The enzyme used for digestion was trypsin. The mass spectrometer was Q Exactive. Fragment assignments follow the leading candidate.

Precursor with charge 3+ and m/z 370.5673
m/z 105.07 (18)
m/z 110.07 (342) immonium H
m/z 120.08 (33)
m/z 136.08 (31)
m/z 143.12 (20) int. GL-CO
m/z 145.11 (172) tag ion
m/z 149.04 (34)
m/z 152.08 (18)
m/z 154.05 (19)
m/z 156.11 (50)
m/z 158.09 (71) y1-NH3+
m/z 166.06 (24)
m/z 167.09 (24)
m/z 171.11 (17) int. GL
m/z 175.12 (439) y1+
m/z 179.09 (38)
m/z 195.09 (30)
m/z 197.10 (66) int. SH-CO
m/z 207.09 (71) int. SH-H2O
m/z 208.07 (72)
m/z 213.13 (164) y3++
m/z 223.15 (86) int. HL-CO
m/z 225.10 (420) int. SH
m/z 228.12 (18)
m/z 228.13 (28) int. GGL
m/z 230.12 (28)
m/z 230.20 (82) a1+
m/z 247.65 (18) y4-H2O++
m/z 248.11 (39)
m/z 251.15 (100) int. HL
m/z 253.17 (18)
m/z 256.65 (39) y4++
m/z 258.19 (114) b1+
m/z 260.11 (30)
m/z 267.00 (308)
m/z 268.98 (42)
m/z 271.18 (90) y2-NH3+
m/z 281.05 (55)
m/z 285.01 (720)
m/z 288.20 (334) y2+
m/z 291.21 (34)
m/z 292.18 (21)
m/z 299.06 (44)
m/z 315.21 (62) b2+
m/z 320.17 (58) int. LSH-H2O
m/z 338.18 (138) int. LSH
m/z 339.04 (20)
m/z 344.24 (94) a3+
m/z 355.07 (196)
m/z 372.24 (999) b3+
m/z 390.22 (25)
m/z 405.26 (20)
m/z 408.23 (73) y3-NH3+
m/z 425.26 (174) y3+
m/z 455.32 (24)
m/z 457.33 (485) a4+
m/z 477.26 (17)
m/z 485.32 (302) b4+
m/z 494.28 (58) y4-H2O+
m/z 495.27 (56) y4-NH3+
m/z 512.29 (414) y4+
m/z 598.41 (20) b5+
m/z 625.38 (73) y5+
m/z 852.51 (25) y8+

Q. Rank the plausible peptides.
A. {"(itraq4)-LGGLLSHLR": "secure"}